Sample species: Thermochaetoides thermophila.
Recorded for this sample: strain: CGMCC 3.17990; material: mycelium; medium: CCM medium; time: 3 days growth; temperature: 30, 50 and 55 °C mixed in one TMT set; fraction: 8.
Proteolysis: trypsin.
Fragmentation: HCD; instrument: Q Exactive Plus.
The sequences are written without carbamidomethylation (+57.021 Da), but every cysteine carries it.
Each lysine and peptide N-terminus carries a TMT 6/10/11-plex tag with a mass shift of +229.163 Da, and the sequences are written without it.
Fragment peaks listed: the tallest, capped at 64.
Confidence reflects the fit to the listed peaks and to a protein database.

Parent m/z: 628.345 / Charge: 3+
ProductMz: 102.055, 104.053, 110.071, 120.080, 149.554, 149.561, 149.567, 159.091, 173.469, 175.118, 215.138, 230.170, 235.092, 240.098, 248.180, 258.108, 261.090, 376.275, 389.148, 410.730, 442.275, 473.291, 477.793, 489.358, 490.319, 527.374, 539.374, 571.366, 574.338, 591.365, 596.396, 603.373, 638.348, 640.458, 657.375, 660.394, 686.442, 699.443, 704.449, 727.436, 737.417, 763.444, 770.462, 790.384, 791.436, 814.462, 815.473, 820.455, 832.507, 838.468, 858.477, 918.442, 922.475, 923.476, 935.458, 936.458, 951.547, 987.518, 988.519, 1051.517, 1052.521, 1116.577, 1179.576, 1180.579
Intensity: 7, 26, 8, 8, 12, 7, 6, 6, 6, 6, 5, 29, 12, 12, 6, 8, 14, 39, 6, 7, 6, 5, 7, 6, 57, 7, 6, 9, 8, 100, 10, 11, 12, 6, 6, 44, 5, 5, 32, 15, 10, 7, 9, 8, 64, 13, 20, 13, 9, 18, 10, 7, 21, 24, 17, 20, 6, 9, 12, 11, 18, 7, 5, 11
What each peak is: 376.28 = y1 +K; 490.32 = y2 +N; 591.37 = y3 +T; 704.45 = y4 +L; 832.51 = y5 +Q; 603.37 = b3 +M[Oxidation]LL; 660.39 = b4 +G; 791.44 = b5 +M; 922.48 = b6 +M; 1051.52 = b7 +E; 1179.58 = b8 +Q; 473.29 = y2-NH3; 574.34 = y3-NH3; 686.44 = y4-H2O; 539.37 = b3-CH4SO; 596.40 = b4-CH4SO; 727.44 = b5-CH4SO; 858.48 = b6-CH4SO; 987.52 = b7-CH4SO; 763.44 = a5; 215.14 = LT internal; 240.10 = EQ-H2O internal; 258.11 = EQ internal; 261.09 = ME internal; 389.15 = MEQ internal; 102.06 = imm. E; 104.05 = imm. M; 230.17 = cleaved tag; 923.48 = b6 M+1
Peptide call: M[Oxidation]LLGMMEQLTNK
Conf.: 0.99
Modifications: oxidation on M1 | Molecular formula: C75[13C]8H145N17[15N]2O23S3 | Matched intensity: 64% | Cleavages seen: 9 of 11 | Neutral mass: 1882.013 Da